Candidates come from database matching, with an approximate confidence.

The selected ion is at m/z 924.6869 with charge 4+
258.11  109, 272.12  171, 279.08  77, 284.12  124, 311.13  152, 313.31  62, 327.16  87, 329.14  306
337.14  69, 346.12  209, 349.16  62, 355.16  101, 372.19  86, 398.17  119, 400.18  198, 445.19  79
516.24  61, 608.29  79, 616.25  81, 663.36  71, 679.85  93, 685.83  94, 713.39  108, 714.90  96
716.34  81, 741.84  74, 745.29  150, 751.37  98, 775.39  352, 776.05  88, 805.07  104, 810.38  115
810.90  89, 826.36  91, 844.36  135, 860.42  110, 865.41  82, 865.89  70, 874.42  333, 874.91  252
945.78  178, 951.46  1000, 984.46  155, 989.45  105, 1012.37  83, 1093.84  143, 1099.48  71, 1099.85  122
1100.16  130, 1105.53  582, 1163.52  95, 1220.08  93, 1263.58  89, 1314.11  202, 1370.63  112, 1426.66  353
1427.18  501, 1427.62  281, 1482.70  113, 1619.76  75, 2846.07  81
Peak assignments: 751.37 -> y(6), 1105.53 -> y(9), 685.83 -> y(11)(2+), 1220.08 -> y(22)(2+), 1263.58 -> y(23)(2+), 1314.11 -> y(24)(2+), 1426.66 -> y(26)(2+), 951.46 -> y(26)(3+), 984.46 -> y(27)(3+), 874.91 -> y(32)(4+), 329.14 -> b(4), 400.18 -> b(5), 616.25 -> b(7), 745.29 -> b(8), 844.36 -> b(9), 1370.63 -> b(14), 1163.52 -> b(24)(2+), 608.29 -> y(10)-H2O(2+), 311.13 -> b(4)-H2O, 826.36 -> b(9)-H2O, 327.16 -> int PQT, 337.14 -> int PQE-H2O, 346.12 -> int SEE, 355.16 -> int PQE, 445.19 -> int SEEV
Best match: AGAEASEEVPQTSLSSARPGTPSDHQPQEATQFER (fairly high)
Modified residues: none | Elemental formula: C153H239N47O60 | Calculated mass: 3694.7095 Da | Bond coverage: 13 of 34 | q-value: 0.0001 | Protein match: GRB10-interacting GYF protein 2 (Gigyf2, Q6Y7W8) | Position in protein: 363-397 | Neutral mass: 3694.718 Da | Residues whose order the peaks leave open: A1-A3, S6-E7, P10-Q11, S15-D24, H25-Q26, P27-E29, A30-R35

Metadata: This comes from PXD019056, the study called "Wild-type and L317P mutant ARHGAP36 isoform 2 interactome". The sample was prepared from Mus musculus. Recorded for this sample: strain: NIH-3T3; material: fibroblast cells; treatment: retroviral transduction of ARHGAP36-LAP; time: 24 hours after transduction; medium: DMEM with 10% calf serum; extract: LAP tandem affinity purification (anti-GFP and S-protein beads), on-bead digest. The protein sample was treated with trypsin for digestion.